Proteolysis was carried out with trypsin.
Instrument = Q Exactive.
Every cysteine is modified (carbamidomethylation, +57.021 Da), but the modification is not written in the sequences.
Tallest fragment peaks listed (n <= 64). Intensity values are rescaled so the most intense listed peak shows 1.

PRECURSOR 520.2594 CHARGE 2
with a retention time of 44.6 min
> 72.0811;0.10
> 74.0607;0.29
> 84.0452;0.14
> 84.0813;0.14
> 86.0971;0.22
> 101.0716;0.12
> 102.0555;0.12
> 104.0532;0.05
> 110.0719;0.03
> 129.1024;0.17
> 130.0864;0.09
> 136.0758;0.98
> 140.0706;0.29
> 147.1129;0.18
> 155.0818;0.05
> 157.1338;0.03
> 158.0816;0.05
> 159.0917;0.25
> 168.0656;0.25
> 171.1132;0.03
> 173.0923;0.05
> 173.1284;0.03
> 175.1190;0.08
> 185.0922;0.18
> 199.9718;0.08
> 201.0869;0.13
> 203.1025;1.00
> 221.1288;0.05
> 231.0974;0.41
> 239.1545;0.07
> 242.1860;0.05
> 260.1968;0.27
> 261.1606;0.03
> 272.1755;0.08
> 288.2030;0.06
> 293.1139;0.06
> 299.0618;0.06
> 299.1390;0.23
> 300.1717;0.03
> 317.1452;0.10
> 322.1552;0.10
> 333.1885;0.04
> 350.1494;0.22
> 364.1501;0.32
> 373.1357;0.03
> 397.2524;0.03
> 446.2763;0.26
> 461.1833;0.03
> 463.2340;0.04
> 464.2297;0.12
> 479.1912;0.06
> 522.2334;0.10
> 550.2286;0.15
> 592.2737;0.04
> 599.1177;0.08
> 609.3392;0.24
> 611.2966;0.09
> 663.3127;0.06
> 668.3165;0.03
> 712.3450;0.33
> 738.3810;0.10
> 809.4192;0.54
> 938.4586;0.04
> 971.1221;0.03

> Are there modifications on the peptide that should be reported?
Nope.

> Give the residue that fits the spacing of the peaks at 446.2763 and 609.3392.
Gap 163.0629: tyrosine (Y), residue mass 163.0633.

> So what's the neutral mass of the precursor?
1038.504 Da, where the mass equals 2 times (m/z − 1.00728).

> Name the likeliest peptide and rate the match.
1) TEAEYWLK (0.99)

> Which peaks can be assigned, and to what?
* 74.0607 = a1
* 84.0452 = imm E-18
* 84.0813 = imm K-17
* 86.0971 = imm L/I
* 102.0555 = imm E
* 129.1024 = y1-18
* 130.0864 = y1-17
* 136.0758 = imm Y
* 147.1129 = y1
* 159.0917 = imm W
* 173.0923 = EA-28 internal
* 201.0869 = EA internal
* 203.1025 = a2
* 231.0974 = b2
* 242.1860 = y2-18
* 260.1968 = y2
* 272.1755 = WL-28 internal
* 293.1139 = EY internal
* 300.1717 = WL internal
* 322.1552 = YW-28 internal
* 350.1494 = YW internal
* 364.1501 = AEY internal
* 446.2763 = y3
* 461.1833 = EYW-18 internal
* 463.2340 = YWL internal
* 479.1912 = EYW internal
* 550.2286 = AEYW internal
* 592.2737 = EYWL internal
* 609.3392 = y4
* 738.3810 = y5
* 809.4192 = y6
* 938.4586 = y7

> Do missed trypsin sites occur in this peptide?
None.

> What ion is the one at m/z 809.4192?
For m/z 809.4192, the assignment is y6: the last 6 residues (AEYWLK), charge 1+.